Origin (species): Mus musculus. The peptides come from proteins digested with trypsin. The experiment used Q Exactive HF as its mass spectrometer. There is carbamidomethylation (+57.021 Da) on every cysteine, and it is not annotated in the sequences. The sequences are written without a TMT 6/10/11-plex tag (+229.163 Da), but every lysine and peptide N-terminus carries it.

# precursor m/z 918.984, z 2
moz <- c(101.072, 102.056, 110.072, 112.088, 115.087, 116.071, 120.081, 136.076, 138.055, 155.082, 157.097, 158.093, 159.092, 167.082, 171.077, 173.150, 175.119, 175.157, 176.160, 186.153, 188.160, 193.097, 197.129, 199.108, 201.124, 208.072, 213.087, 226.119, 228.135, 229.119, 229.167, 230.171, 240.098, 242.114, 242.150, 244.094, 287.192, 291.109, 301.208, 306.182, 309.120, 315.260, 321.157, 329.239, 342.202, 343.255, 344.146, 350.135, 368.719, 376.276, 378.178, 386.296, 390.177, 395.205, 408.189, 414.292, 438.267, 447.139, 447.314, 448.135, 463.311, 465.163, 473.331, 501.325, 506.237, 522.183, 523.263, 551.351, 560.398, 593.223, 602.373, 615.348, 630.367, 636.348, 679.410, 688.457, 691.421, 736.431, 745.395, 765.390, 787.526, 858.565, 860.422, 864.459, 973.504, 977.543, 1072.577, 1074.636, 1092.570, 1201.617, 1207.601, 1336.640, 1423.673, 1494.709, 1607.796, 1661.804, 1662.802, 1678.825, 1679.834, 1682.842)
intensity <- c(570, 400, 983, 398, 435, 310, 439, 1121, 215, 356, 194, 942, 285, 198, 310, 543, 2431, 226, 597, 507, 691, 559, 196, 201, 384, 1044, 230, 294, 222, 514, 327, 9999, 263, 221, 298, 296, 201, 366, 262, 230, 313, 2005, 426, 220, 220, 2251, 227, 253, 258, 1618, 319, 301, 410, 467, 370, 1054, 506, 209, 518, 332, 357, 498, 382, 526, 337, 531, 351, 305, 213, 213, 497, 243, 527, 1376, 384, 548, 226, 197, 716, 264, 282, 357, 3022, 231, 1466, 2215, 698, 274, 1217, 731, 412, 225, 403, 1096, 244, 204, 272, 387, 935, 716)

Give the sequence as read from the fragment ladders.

The precursor's neutral mass is 1835.953 Da, given m/z 918.984 and charge 2+.

We read the y series from the C-terminus, starting from water plus a proton (19.018):
y1 175.119: +156.101 = R
y3 395.205: +220.086 = possibly G + Y (order not shown)
y4 523.263: +128.058 = Q
y5 636.348: +113.085 = L/I
y6 765.390: +129.042 = E
y7 864.459: +99.069 = V
y8 977.543: +113.084 = L/I
y9 1092.570: +115.027 = D
y10 1207.601: +115.031 = D
y11 1336.640: +129.039 = E
y12 1423.673: +87.033 = S
y13 1494.709: +71.036 = A
Last y -> MH+ (whole peptide): 342.25 = L/I with the terminal +229.16

With a proton (1.007) as the starting point, the b ladder from the N-terminus reads:
b1 343.255: +342.248 = L/I with the terminal +229.16
b2 414.292: +71.037 = A
b3 501.325: +87.033 = S
b4 630.367: +129.042 = E
b5 745.395: +115.028 = D
b6 860.422: +115.027 = D
b7 973.504: +113.082 = L/I
b8 1072.577: +99.073 = V
b9 1201.617: +129.040 = E

Putting the steps together: LASEDDLVELQ(220.086 Da)R. This is not a full sequence. Any L could be I.

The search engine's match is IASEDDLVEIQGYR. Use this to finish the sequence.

220.086 = GY (calculated 220.085)
Calculated mass 1835.947 Da; observed 1835.953 Da.

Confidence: 0.99
Labelled peaks: 101.072: imm(Q), 102.056: imm(E), 112.088: imm(R-NH3), 136.076: imm(Y), 158.093: y1-NH3, 175.119: y1, 201.124: int. DL-CO, 229.119: int. DL, 230.171: tag ion, 242.150: int. IQ, 315.260: a1, 321.157: y2-NH3, 342.202: int. LVE, 343.255: b1, 344.146: int. DDL, 378.178: y3-NH3, 386.296: a2, 395.205: y3, 414.292: b2, 447.139: int. SEDD, 473.331: a3, 501.325: b3, 506.237: y4-NH3, 523.263: y4, 602.373: a4, 630.367: b4, 636.348: y5, 745.395: b5, 765.390: y6, 860.422: b6, 864.459: y7, 973.504: b7, 977.543: y8, 1072.577: b8, 1092.570: y9, 1201.617: b9, 1207.601: y10, 1336.640: y11, 1423.673: y12, 1494.709: y13